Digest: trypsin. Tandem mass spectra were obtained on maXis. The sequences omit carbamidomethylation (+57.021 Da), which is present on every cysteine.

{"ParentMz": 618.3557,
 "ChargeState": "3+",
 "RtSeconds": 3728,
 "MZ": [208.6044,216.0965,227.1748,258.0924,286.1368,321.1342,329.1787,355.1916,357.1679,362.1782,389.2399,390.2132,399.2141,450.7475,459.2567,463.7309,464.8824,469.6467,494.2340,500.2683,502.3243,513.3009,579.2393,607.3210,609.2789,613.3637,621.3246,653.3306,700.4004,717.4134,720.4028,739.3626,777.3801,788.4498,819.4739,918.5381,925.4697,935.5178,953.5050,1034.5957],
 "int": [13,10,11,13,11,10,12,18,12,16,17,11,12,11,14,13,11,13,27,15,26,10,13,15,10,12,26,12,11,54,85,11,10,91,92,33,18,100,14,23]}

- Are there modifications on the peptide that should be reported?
  Modifications to report: none.

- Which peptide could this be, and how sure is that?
  VQHELLVVFASQLLEK, very strong

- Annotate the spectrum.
  216.0965,SQ internal
227.1748,LL internal
329.1787,SQL internal
389.2399,y3
459.2567,y8-H2O^2
494.2340,b4
502.3243,y4
607.3210,b5
613.3637,y5-NH3
717.4134,y6
720.4028,b6
788.4498,y7
819.4739,b7
918.5381,b8
935.5178,y8
1034.5957,y9

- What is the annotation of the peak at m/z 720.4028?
  m/z 720.4028 corresponds to b6, i.e. the first 6 residues (VQHELL), charge 1+.

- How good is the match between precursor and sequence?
  theoretical_mz=618.3559; error=-0.3 ppm.

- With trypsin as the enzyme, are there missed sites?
  None were missed.